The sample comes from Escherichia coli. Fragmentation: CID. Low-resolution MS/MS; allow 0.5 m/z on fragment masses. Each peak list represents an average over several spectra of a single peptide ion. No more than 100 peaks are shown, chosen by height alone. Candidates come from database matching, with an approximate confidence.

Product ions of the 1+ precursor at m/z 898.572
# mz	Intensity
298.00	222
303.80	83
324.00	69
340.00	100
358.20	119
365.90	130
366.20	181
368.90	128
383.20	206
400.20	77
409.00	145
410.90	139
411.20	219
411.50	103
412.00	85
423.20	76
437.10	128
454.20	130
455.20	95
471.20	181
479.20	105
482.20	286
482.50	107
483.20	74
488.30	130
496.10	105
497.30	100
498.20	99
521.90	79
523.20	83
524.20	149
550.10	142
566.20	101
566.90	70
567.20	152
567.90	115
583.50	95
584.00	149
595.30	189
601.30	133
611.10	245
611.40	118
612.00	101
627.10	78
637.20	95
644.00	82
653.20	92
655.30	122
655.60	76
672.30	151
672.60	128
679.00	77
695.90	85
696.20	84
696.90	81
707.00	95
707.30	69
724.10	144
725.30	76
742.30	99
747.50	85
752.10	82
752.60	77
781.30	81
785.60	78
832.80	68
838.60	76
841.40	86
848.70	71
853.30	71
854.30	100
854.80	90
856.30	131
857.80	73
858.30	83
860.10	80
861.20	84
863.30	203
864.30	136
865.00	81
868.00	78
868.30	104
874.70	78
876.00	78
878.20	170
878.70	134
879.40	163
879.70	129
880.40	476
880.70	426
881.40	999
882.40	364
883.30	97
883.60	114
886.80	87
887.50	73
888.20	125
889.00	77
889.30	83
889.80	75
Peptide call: LLALLAER
Confidence: near certain
Mods: none
Molecular formula: C41H75N11O11
Explained intensity: 20%
Protein's organism: Escherichia coli
Order not fixed by the main ion series: E7-R8
What each peak is: 881.40 prec-NH3, 880.40 prec-H2O, 298.00 b3, 411.20 b4, 595.30 b6, 672.30 y6, 524.20 b5, 601.30 y5